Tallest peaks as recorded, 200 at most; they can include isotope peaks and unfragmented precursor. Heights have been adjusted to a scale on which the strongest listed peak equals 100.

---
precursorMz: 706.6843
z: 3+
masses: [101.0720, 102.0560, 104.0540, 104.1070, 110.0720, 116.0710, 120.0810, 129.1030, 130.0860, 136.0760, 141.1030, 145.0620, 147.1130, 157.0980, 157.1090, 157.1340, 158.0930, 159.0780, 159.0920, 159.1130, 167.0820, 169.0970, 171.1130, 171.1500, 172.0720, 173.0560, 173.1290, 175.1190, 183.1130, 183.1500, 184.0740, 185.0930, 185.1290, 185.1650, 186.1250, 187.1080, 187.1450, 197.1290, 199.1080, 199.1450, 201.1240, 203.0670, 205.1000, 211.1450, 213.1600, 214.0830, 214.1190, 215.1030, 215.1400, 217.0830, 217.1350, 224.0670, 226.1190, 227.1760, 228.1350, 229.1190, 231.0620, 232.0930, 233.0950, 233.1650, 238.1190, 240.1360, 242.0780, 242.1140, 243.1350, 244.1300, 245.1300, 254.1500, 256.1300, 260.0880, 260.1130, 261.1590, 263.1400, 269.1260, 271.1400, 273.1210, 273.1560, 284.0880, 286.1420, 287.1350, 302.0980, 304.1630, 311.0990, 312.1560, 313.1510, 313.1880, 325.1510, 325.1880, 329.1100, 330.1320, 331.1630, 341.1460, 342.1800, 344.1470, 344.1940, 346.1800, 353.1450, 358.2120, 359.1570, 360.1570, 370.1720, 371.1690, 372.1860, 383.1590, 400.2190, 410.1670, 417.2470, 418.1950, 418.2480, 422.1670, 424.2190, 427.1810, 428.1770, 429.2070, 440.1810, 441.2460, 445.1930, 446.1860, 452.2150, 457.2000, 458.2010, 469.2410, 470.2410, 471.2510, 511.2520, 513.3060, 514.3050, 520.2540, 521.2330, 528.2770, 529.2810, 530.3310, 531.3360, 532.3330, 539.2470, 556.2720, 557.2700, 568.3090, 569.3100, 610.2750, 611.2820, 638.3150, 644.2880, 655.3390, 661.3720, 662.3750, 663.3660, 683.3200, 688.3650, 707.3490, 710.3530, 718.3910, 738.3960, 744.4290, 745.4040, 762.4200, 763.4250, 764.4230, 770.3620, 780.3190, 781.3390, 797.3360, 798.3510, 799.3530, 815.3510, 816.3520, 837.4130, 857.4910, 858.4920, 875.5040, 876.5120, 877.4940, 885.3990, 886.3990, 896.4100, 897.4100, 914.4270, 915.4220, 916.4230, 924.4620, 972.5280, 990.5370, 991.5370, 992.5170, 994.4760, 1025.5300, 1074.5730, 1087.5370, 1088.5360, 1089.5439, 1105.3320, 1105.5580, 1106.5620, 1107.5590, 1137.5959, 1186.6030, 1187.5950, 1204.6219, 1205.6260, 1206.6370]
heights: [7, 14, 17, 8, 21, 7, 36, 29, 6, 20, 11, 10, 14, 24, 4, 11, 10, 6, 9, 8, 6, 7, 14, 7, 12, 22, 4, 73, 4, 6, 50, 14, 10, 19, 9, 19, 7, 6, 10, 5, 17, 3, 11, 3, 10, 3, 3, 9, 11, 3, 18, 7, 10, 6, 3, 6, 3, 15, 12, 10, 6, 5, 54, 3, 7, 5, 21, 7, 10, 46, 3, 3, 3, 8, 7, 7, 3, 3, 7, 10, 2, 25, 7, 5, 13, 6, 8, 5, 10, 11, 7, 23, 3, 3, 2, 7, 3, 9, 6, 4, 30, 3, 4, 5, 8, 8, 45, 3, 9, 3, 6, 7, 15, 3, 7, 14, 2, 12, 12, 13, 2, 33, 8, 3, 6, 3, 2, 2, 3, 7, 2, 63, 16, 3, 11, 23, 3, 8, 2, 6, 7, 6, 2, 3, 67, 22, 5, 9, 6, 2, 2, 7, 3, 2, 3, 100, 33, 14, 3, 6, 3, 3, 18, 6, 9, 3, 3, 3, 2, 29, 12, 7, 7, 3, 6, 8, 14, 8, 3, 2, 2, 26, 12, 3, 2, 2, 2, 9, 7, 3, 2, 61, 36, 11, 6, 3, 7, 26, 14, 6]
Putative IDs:
#1 DGSVSPTGNVVDDLTMLLER | 0.99
PTMs: none; Formula: C88H148N24O34S; Matched intensity: 65%; Bonds covered: 16 of 19; Protein: Small ribosomal subunit protein uS4m (NAM9, Q7SA90); Location: 319-338; Protein's organism: Neurospora crassa; Measured neutral mass: 2117.031 Da
Fragment assignments: 762.4200 (y6) | 175.1190 (y1) | 661.3720 (y5) | 530.3310 (y4) | 1105.5580 (y9) | 242.0780 (b3-H2O) | 260.0880 (b3) | 417.2470 (y3) | 1106.5620 (y9 M+1) | 469.2410 (int. PTGNV) | 763.4250 (y6 M+1) | 370.1720 (int. PTGN) | 875.5040 (y7) | 990.5370 (y8) | 1204.6219 (y10) | 304.1630 (y2) | 157.0980 (int. SP-CO) | 341.1460 (b4-H2O) | 662.3750 (y5 M+1) | 173.0560 (b2) | 245.1300 (int. ML) | 187.1080 (int. SV) | 104.0540 (imm M) | 201.1240 (int. DL-CO) | 531.3360 (y4 M+1) | 428.1770 (b5-H2O) | 232.0930 (a3) | 764.4230 (y6 M+2) | 1205.6260 (y10 M+1) | 171.1130 (int. PT-CO) | 102.0560 (imm E) | 914.4270 (b10) | 185.0930 (int. SP) | 446.1860 (b5) | 991.5370 (y8 M+1) | 172.0720 (int. GN) | 233.0950 (int. TM) | 876.5120 (y7 M+1) | 1107.5590 (y9 M+2) | 205.1000 (int. TM-CO) | 215.1400 (int. LT) | 330.1320 (int. VDD) | 226.1190 (int. GSV-H2O) | 199.1080 (int. PT) | 256.1300 (int. PTG) | 287.1350 (y2-NH3) | 145.0620 (a2) | 158.0930 (y1-NH3) | 186.1250 (int. NV-CO) | 815.3510 (b9) | 418.2480 (y3 M+1) | 215.1030 (int. VD) | 159.1130 (int. SV-CO) | 568.3090 (int. PTGNVV) | 470.2410 (int. PTGNV M+1) | 400.2190 (y3-NH3) | 171.1500 (int. VV-CO) | 273.1210 (int. TGN) | 243.1350 (int. LE) | 271.1400 (int. GNV) | 346.1800 (int. LTM) | 169.0970 (int. SV-H2O) | 187.1450 (int. LT-CO) | 286.1420 (int. SPT) | 331.1630 (a4) | 1187.5950 (y10-NH3) | 896.4100 (b10-H2O) | 167.0820 (int. SP-H2O) | 238.1190 (int. PTG-H2O) | 197.1290 (int. LT-H2O) | 227.1760 (int. LL) | 229.1190 (int. DL) | 313.1880 (int. NVV) | 359.1570 (b4) | 1206.6370 (y10 M+2) | 159.0780 (int. TG) | 244.1300 (int. GSV) | 199.1450 (int. VV) | 157.1090 (y1-H2O) | 372.1860 (int. TGNV) | 214.1190 (int. NV) | 231.0620 (int. DD) | 513.3060 (y4-NH3) | 203.0670 (int. DD-CO) | 816.3520 (b9 M+1) | 857.4910 (y7-H2O) | 418.1950 (a5) | 344.1470 (int. DDL) | 445.1930 (int. DDLT) | 569.3100 (int. PTGNVV M+1) | 858.4920 (y7-H2O M+1) | 972.5280 (y8-H2O) | 644.2880 (b7) | 514.3050 (y4-NH3 M+1)

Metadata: Sample origin: Neurospora crassa. Sample conditions: strain: FGSC 2489; genotype: wild type; medium: Vogel's salts, pre-grown on 2% sucrose; treatment: cellobiose; dose: 0.5%; time: 2 minute. Digestion: trypsin. The instrument was Q Exactive.